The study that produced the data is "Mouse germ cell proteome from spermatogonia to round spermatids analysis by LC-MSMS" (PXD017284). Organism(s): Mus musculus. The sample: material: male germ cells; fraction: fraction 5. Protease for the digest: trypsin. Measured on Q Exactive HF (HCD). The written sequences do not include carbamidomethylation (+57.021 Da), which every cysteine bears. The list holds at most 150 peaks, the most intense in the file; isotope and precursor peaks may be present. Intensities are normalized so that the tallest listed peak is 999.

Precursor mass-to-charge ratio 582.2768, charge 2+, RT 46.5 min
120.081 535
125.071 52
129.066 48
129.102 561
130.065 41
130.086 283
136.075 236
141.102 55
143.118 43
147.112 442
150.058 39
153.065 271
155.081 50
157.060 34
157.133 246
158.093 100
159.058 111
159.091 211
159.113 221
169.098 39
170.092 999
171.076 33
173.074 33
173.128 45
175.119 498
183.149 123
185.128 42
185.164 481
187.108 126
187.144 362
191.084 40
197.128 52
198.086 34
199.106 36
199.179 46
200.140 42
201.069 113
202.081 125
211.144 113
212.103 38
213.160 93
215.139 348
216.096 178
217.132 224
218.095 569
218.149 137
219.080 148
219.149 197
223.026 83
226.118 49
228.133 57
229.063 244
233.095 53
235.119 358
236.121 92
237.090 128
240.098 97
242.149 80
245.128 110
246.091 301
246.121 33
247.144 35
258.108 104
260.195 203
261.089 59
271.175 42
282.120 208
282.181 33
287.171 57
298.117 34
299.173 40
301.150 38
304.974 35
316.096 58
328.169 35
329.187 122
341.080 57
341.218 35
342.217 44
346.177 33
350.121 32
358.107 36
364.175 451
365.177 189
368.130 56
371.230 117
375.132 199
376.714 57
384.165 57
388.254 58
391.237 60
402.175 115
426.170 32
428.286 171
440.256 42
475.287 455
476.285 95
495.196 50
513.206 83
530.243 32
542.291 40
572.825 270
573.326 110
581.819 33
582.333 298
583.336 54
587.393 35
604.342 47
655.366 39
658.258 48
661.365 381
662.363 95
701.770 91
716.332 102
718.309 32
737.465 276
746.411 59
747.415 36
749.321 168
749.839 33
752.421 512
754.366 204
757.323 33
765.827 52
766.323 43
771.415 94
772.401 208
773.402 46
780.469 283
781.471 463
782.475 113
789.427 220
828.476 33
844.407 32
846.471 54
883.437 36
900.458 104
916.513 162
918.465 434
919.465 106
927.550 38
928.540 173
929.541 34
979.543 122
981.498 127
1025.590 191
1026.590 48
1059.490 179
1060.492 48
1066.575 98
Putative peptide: NMEQWSQLK, probability 99%
Elemental formula: C50H78N14O16S
Theoretical neutral mass: 1162.5441 Da
Mass error: -4.3 ppm
Share of listed intensity explained: 27%
Bonds covered: 7 of 8
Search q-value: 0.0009
Taxon: Mus musculus
Measured neutral mass: 1162.539 Da
Specificity: one end was not made by the enzyme
Stretches of unproven order: N1-M2
Labelled peaks: 218.10 a2 | 129.10 y1-H2O | 475.29 y4 | 147.11 y1 | 918.47 y7 | 661.37 y5 | 246.09 b2 | 130.09 y1-NH3 | 229.06 b2-NH3 | 789.43 y6 | 159.09 W immonium | 772.40 y6-NH3 | 260.20 y2 | 375.13 b3 | 371.23 y3-NH3 | 402.18 QWS internal | 919.47 y7 M+1 | 900.46 y7-H2O | 662.36 y5 M+1 | 476.29 y4 M+1 | 771.42 y6-H2O | 388.25 y3 | 384.17 QWS-H2O internal | 773.40 y6-NH3 M+1 | 358.11 b3-NH3